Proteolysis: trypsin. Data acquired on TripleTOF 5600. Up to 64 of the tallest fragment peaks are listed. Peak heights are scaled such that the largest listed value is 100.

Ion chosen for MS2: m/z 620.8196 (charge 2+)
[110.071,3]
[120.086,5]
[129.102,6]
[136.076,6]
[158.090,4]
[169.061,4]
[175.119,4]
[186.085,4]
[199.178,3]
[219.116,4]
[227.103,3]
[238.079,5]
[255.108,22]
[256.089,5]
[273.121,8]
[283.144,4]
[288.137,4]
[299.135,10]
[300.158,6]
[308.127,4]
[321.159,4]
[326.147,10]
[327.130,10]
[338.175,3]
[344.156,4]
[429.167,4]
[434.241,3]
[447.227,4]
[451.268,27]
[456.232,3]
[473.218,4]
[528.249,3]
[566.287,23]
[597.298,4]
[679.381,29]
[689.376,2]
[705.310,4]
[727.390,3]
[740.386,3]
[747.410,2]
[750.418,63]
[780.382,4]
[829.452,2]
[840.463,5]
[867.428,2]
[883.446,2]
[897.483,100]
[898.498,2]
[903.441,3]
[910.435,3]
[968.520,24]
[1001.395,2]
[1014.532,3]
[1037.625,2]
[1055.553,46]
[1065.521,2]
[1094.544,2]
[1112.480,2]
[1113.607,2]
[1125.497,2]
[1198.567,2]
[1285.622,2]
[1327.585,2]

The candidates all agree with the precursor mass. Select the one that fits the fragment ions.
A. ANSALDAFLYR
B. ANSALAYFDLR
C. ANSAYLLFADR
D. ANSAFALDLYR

Candidate D.

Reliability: near certain
Explained peaks:
| m/z | ion |
|---|---|
| 136.076 | imm. Y |
| 158.090 | a2 |
| 169.061 | b2-NH3 |
| 175.119 | y1 |
| 186.085 | b2 |
| 255.108 | b3-H2O |
| 256.089 | b3-NH3 |
| 273.121 | b3 |
| 300.158 | internal-ALD |
| 321.159 | y2-NH3 |
| 326.147 | b4-H2O |
| 327.130 | b4-NH3 |
| 344.156 | b4 |
| 434.241 | y3-NH3 |
| 447.227 | internal-FALD |
| 451.268 | y3 |
| 473.218 | b5-H2O |
| 566.287 | y4 |
| 679.381 | y5 |
| 750.418 | y6 |
| 897.483 | y7 |
| 903.441 | b9 |
| 968.520 | y8 |
| 1055.553 | y9 |